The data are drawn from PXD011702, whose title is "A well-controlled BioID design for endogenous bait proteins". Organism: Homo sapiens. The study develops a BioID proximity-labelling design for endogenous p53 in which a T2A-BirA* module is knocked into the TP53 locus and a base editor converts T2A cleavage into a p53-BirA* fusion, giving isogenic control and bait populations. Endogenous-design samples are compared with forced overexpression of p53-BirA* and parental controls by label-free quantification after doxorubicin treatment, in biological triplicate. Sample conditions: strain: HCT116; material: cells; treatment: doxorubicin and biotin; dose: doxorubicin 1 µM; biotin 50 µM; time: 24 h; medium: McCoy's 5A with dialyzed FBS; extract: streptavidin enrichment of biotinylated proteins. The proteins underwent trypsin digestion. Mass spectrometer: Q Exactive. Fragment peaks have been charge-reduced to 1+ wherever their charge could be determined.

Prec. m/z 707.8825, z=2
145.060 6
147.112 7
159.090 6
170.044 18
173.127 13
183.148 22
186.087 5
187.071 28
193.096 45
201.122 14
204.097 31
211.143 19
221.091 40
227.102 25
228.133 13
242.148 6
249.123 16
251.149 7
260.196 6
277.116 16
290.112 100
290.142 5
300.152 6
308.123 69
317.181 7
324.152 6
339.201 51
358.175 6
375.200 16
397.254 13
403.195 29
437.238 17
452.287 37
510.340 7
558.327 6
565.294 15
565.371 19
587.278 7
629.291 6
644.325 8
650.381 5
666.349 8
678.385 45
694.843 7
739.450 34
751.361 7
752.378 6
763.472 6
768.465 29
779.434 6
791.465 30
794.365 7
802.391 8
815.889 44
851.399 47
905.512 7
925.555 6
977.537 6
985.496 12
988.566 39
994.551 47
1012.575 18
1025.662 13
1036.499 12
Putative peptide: GYSLPEPIQLLNA (confidence 0.99)
Precursor mass error: +0.0 ppm; Share of listed intensity explained: 50%; Bonds covered: 8 of 12; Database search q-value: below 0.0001; From protein: Bifunctional ligase/repressor BirA (birA, P06709); Location: 57-69; Observed mass: 1413.750 Da; Peptide ends: one end was not made by the enzyme; Residues the ladder does not order: G1-Y2, P5-E6, P7-I8, N12-A13
Peak annotations: 290.11 b3-H2O, 308.12 b3, 339.20 int(PIQ), 994.55 y9, 193.10 a2, 221.09 b2, 452.29 int(PIQL), 204.10 y2, 403.20 b4-H2O, 768.47 y7, 187.07 y2-NH3, 565.37 int(PIQLL), 437.24 int(LPEP), 565.29 int(PEPIQ), 985.50 b9, 317.18 y3, 629.29 b6-H2O, 324.15 int(PEP), 558.33 y5, 300.15 y3-NH3, 977.54 y9-NH3, 186.09 y2-H2O